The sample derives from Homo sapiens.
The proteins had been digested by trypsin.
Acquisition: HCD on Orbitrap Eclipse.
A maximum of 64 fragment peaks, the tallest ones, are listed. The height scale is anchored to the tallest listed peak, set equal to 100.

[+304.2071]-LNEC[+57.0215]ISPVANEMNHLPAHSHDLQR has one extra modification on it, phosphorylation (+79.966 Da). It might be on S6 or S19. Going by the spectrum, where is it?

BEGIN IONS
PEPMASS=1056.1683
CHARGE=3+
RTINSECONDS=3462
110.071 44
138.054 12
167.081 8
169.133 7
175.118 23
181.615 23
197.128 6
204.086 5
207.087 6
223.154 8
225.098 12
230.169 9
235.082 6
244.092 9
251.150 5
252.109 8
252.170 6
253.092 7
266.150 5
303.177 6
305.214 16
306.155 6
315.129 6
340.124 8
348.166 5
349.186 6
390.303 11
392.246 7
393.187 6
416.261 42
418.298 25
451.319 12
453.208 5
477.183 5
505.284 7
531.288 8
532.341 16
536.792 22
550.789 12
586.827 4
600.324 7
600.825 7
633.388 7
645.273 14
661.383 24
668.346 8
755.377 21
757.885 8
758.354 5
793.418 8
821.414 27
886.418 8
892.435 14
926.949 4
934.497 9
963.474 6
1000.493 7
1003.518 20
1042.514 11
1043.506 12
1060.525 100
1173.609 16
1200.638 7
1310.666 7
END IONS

The residue carrying it is S6: [+304.2071]-LNEC[+57.0215]IS[+79.9663]PVANEMNHLPAHSHDLQR. Ion(s) y_6 at 755.377, y_9 at 1060.525 and y_10 at 1173.609: match for S6, no match for S19.

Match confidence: very high, 99%
Interpreted peaks:
m/z 110.071: imm. H
m/z 169.133: PV-28 internal
m/z 175.118: y_1
m/z 197.128: PV internal
m/z 207.087: HS-18 internal
m/z 223.154: HL-28 internal
m/z 225.098: HS internal
m/z 244.092: NE internal
m/z 251.150: HL internal
m/z 252.109: NH internal
m/z 253.092: HD internal
m/z 266.150: y_4^2+
m/z 303.177: y_2
m/z 305.214: tag ion
m/z 306.155: PAH internal
m/z 315.129: ANE internal
m/z 340.124: SHD internal
m/z 390.303: a_1
m/z 393.187: PAHS internal
m/z 416.261: y_3
m/z 418.298: b_1
m/z 453.208: SHDL internal
m/z 477.183: HSHD internal
m/z 531.288: y_4
m/z 532.341: b_2
m/z 633.388: a_3
m/z 645.273: PAHSHD internal
m/z 661.383: b_3
m/z 668.346: y_5
m/z 755.377: y_6
m/z 793.418: a_4
m/z 821.414: b_4
m/z 892.435: y_7
m/z 934.497: b_5
m/z 963.474: y_8
m/z 1003.518: b_6-98
m/z 1042.514: y_9-18
m/z 1043.506: y_9-17
m/z 1060.525: y_9
m/z 1173.609: y_10
m/z 1310.666: y_11